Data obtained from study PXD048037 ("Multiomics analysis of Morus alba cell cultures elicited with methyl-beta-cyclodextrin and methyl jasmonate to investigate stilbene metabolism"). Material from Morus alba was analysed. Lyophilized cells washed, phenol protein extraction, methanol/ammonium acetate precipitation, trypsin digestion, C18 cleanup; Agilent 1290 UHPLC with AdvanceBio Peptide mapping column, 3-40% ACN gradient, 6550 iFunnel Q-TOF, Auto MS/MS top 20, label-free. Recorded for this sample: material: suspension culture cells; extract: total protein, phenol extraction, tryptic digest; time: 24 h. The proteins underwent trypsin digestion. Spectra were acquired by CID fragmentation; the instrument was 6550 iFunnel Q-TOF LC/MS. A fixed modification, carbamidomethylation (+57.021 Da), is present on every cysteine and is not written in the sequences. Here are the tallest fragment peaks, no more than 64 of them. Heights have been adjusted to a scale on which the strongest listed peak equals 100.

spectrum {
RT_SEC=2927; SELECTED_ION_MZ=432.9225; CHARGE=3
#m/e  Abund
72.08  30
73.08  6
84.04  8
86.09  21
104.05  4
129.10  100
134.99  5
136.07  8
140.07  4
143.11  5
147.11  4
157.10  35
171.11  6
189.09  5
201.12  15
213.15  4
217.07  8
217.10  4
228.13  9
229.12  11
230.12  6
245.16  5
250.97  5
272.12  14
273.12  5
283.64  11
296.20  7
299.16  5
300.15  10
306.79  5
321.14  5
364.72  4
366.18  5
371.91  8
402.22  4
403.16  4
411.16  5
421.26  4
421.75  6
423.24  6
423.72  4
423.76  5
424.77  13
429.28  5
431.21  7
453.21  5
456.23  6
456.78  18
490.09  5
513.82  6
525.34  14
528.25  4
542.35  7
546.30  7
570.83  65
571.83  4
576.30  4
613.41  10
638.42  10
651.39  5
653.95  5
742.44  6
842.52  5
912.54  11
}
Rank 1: GVDIAVEALGKPK, probability 0.99
Formula: C58H101N15O18
Calculated monoisotopic mass: 1295.7449 Da
Backbone bonds with an ion: 8 of 12
Residues the ladder does not order: G1-V2, A8-L9, G10-P12
Peaks accounted for:
147.11 y1+ +K
429.28 y4+ +GKP
613.41 y6+ +AL
742.44 y7+ +E
421.26 y8++ +V
912.54 y9+ +A
456.78 y9++
570.83 y11++ +DI
157.10 b2+ +GV
272.12 b3+ +D
525.34 y5-NH3+
129.10 a2+
171.11 int. AV
201.12 int. DI-CO
229.12 int. DI
72.08 immonium V
86.09 immonium L/I